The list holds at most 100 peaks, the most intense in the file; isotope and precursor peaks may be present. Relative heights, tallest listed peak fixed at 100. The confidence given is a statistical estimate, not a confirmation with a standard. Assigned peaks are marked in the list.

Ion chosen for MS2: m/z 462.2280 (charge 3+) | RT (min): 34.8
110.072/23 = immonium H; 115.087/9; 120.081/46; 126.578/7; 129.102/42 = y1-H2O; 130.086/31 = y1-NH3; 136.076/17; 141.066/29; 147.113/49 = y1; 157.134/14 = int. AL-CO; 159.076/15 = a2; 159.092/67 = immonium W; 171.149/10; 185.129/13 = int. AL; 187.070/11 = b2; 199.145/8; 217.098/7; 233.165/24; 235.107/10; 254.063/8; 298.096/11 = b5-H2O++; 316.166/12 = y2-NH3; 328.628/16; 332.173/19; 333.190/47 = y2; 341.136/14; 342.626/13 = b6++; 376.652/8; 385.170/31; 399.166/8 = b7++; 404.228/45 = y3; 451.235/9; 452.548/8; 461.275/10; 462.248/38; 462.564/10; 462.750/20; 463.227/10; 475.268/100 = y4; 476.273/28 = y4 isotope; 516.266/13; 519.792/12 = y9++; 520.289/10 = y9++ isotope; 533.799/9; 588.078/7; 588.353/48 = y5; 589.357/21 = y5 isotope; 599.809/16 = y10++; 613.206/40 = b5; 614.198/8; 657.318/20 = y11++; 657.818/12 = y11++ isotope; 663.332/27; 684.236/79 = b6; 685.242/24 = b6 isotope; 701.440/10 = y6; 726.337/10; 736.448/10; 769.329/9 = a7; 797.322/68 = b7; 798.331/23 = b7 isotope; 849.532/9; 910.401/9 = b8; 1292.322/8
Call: ADC[+57.0215]HEALLAAWK
Confidence in the match: 99%
Formula: C61H93N17O18S
Calculated monoisotopic mass: 1383.6605 Da
Error: +1.2 ppm
Backbone bonds with an ion: 10 of 11
Species: Homo sapiens
Neutral mass: 1383.662 Da

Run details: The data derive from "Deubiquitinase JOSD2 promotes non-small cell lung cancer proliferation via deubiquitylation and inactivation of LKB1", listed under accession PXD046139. In terms of species, the sample is from Homo sapiens. Conditions of this sample: material: cell lysate affinity pull-down. Protease for the digest: trypsin. The measurements used Q Exactive Plus as the mass spectrometer and HCD for fragmentation.